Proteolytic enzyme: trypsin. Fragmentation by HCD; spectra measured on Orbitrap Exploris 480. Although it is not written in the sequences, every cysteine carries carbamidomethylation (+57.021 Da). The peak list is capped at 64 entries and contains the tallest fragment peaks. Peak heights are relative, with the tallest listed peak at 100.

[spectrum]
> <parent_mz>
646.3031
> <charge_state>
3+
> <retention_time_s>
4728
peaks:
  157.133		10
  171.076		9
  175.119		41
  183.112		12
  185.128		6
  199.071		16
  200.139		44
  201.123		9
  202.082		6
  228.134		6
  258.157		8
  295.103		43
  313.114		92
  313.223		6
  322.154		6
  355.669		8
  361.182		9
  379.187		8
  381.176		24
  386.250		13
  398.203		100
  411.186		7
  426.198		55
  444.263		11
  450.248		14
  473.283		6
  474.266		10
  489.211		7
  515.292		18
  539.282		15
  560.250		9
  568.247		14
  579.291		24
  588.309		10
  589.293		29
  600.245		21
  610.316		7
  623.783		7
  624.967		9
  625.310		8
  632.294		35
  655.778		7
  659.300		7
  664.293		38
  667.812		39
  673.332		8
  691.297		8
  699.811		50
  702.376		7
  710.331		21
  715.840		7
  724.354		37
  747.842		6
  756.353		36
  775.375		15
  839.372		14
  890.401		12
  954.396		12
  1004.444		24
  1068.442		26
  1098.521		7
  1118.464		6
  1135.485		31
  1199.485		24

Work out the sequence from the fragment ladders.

The 3+ precursor at m/z 646.3031 corresponds to a neutral mass of 1935.887 Da.

y ladder from the C-terminus, baseline water + proton = 19.018:
y1 175.119: +156.101 = R
y2 322.154: +147.035 = M(+15.99)
y3 450.248: +128.094 = K
y4 579.291: +129.043 = E
y5 710.331: +131.040 = M
y6 839.372: +129.041 = E
y7 954.396: +115.024 = D
y8 1068.442: +114.046 = N
y9 1199.485: +131.043 = M
End of the y ladder to MH+: 737.41 = a gap of unknown composition

From a start of one proton (1.007), the b ions read from the N-terminal end:
b(n) 199.071: +198.064 = a gap of unknown composition
b(n) 313.114: +114.043 = N
b(n) 426.198: +113.084 = L/I
b(n) 539.282: +113.084 = L/I
b(n) 610.316: +71.034 = A
b(n) 1098.521: +488.205 = a gap of unknown composition

Between the cleavages of b 610.316 and y 1199.485, by the precursor mass: 128.10 = K

Together the steps give (198.064 Da)NLLAKMNDEMEKM(+15.99)R, with each open stretch written as its mass. Leu and Ile weigh the same, so both are written L.

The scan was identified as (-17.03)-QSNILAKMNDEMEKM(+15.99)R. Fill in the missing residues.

198.064 = (-17.03)-QS (calculated 198.064)
Its calculated mass is 1935.885 Da, and the precursor gives 1935.887.

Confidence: 99%
Fragment annotation:
m/z 175.119: y1
m/z 322.154: y2
m/z 450.248: y3
m/z 579.291: y4
m/z 710.331: y5
m/z 355.669: y5^2+
m/z 839.372: y6
m/z 954.396: y7
m/z 1068.442: y8
m/z 1199.485: y9
m/z 600.245: y9^2+
m/z 664.293: y10^2+
m/z 699.811: y11^2+
m/z 756.353: y12^2+
m/z 199.071: b2
m/z 313.114: b3
m/z 426.198: b4
m/z 539.282: b5
m/z 610.316: b6
m/z 1098.521: b10
m/z 258.157: y2-CH4SO
m/z 386.250: y3-CH4SO
m/z 515.292: y4-CH4SO
m/z 775.375: y6-CH4SO
m/z 411.186: y6-H2O^2+
m/z 890.401: y7-CH4SO
m/z 1004.444: y8-CH4SO
m/z 1135.485: y9-CH4SO
m/z 568.247: y9-CH4SO^2+
m/z 632.294: y10-CH4SO^2+
m/z 655.778: y10-NH3^2+
m/z 667.812: y11-CH4SO^2+
m/z 691.297: y11-NH3^2+
m/z 724.354: y12-CH4SO^2+
m/z 747.842: y12-NH3^2+
m/z 295.103: b3-H2O
m/z 171.076: a2
m/z 398.203: a4
m/z 624.967: precursor-CH4SO^3+
m/z 157.133: int LA-CO
m/z 185.128: int LA
m/z 200.139: int AK
m/z 202.082: int SN
m/z 228.134: int NI
m/z 313.223: int LAK
m/z 444.263: int LAKM
m/z 489.211: int KMND